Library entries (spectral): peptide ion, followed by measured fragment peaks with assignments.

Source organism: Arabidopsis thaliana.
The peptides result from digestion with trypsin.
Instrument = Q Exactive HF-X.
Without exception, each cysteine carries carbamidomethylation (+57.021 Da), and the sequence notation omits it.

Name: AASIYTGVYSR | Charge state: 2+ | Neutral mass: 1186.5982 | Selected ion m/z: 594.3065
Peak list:
110.071 9
115.087 18 <a2>
120.081 10
129.102 26
130.086 8
136.076 28 <imm(Y)>
141.102 8
143.081 25 <b2>
143.117 9
147.112 8
155.117 8
158.092 6 <y1-NH3>
173.128 42 <internal-SI-CO>
175.119 23 <y1>
185.091 7
186.123 21
199.180 13
201.123 16 <internal-SI>
212.103 29 <b3-H2O>
230.113 29 <b3>
249.159 5
258.141 7
262.150 6 <y2>
265.117 6 <internal-YT>
285.009 9
297.192 16
315.203 8
325.187 11 <b4-H2O>
355.068 15
408.188 7 <y3-NH3>
425.213 10 <y3>
581.303 38 <y5>
614.350 8
682.351 62 <y6>
827.405 8 <y7-H2O>
828.398 5
845.414 100 <y7>
958.497 10 <y8>
961.438 12
1045.533 14 <y9>
Est. probability: 99%

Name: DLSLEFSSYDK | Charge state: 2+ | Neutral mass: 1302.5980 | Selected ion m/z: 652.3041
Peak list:
102.055 9 <imm(E)>
110.071 16
120.081 38 <imm(F)>
129.102 45 <y1-H2O>
130.065 8
130.086 18 <y1-NH3>
134.993 12
136.075 34 <imm(Y)>
143.117 18
147.113 28 <y1>
159.092 19
173.129 27
175.119 33
185.165 10
199.180 10
201.123 94 <a2>
207.113 8
215.139 10
221.892 37
229.118 29 <b2>
232.939 52
235.108 11
262.140 9 <y2>
298.139 19 <b3-H2O>
316.150 8 <b3>
323.905 97
336.158 10
355.070 8
359.027 19
364.148 10 <internal-EFS>
382.919 100
400.930 30
457.910 25
458.915 29
512.237 8 <y4>
599.263 10 <y5>
723.460 11
746.333 16 <y6>
875.379 16 <y7>
1075.498 14 <y9>
Est. probability: 99%

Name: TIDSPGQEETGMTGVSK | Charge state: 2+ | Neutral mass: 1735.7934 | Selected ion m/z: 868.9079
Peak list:
101.071 9 <imm(Q)>
110.072 8
129.102 21 <y1-H2O>
130.086 7 <y1-NH3>
136.075 9
143.118 11
147.113 17 <y1>
172.108 5
175.119 22
185.091 5 <internal-SP>
187.144 100 <a2>
203.066 12 <internal-DS>
215.138 41 <b2>
216.139 7
234.144 27 <y2>
283.139 16 <internal-PGQ>
322.187 8
323.189 12
330.165 22 <b3>
390.236 13 <y4>
399.189 5 <b4-H2O>
412.183 10 <internal-PGQE>
417.197 9 <b4>
432.209 6
441.207 5
491.282 12 <y5>
651.806 5 <y13-H2O^2>
652.295 10 <y13-NH3^2>
660.808 59 <y13^2>
679.350 11 <y7>
704.321 9 <y14^2>
780.392 18 <y8>
850.406 9
851.412 18
909.434 16 <y9>
1038.481 20 <y10>
1223.551 12 <y12>
1320.606 30 <y13>
1407.639 6 <y14>
1522.663 7 <y15>
Est. probability: 99%